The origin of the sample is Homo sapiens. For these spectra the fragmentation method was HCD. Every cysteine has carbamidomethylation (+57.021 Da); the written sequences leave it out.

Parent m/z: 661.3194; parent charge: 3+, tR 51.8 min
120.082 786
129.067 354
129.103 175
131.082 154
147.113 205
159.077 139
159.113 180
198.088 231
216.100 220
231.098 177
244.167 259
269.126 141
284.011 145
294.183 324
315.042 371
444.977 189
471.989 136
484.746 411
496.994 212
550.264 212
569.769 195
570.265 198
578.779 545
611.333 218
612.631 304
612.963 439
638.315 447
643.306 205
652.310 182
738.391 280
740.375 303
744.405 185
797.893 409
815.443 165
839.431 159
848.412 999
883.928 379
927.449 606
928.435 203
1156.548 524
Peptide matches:
1. GASATDEEARDELTEIFK: 90%
Mods: none
Formula: C83H132N22O34
Bonds covered: 8 of 17
Source protein: Ubiquitin-associated domain-containing protein 1 (UBAC1, Q9BSL1)
Protein's organism: Homo sapiens
Precursor neutral mass: 1980.936 Da
Fragment assignments:
- y1, 147.11
- y2, 294.18
- y10^2+, 611.33
- y12^2+, 740.38
- y13^2+, 797.89
- y14^2+, 848.41
- y15^2+, 883.93
- y16^2+, 927.45
- b2, 129.07
- b3, 216.10
- y1-H2O, 129.10
- b3-H2O, 198.09
- b4-H2O, 269.13
- internal AS-CO, 131.08
- internal AS, 159.08
- internal TE, 231.10
- imm. F, 120.08